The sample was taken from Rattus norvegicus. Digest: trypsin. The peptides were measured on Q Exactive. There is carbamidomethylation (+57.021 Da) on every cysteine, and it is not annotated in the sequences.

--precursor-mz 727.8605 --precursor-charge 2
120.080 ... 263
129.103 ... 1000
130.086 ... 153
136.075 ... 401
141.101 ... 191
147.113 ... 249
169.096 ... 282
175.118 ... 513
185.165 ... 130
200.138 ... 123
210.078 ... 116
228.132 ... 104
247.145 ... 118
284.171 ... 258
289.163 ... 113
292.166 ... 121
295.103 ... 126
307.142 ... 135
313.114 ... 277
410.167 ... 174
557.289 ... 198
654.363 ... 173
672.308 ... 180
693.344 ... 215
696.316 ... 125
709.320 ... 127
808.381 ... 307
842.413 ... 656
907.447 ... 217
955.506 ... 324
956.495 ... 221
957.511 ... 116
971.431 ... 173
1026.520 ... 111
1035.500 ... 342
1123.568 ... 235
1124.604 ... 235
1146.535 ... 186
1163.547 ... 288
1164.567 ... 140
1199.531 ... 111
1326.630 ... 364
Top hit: KYQQVDEEFLR (confidence 0.90)
Modifications: none
Elemental formula: C65H99N17O21
Precursor error: -9.4 ppm
Explained intensity: 33%
Bond coverage: 7 of 10
Precursor neutral mass: 1453.706 Da
Order not fixed by the main ion series: E7-L10
Fragment ions: 175.118 [y1], 693.344 [y5], 808.381 [y6], 907.447 [y7], 1035.500 [y8], 1163.547 [y9], 1326.630 [y10], 292.166 [b2], 1146.535 [y9-NH3], 120.080 [immonium F], 136.075 [immonium Y]